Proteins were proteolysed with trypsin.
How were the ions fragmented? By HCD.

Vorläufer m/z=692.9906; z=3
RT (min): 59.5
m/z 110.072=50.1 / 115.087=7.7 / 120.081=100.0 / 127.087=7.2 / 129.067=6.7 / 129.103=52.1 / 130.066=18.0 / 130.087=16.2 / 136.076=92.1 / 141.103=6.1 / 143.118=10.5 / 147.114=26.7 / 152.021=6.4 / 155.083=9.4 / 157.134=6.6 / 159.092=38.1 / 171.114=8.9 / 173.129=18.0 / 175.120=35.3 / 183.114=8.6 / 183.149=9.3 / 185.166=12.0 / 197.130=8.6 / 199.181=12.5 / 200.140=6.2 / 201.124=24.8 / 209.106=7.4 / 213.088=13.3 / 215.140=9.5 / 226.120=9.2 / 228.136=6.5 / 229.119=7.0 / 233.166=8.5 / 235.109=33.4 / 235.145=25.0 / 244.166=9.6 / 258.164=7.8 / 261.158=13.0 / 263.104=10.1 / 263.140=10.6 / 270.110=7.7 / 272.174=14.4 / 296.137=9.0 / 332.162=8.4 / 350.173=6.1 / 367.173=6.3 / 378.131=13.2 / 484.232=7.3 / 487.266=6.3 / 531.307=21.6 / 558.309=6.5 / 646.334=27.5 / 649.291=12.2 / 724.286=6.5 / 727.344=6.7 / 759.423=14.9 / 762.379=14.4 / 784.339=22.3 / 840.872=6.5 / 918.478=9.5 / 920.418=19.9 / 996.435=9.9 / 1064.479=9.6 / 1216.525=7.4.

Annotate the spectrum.
147.114 → y1
261.158 → y2
649.291 → y5
762.379 → y6
918.478 → y8
209.106 → b2
484.232 → b5
727.344 → b7
784.339 → b8
996.435 → b10
1216.525 → b12
129.103 → y1-18
130.087 → y1-17
127.087 → int. GP-28
129.067 → int. AG
155.083 → int. GP
173.129 → int. LS-28
183.114 → int. LS-18
201.124 → int. LS
213.088 → int. PD
270.110 → int. GPD
110.072 → imm H
120.081 → imm F
136.076 → imm Y
159.092 → imm W

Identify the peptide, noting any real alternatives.
* HAGAFWGGPDYGVLSWDNK (99%)

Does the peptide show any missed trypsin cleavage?
No missed sites.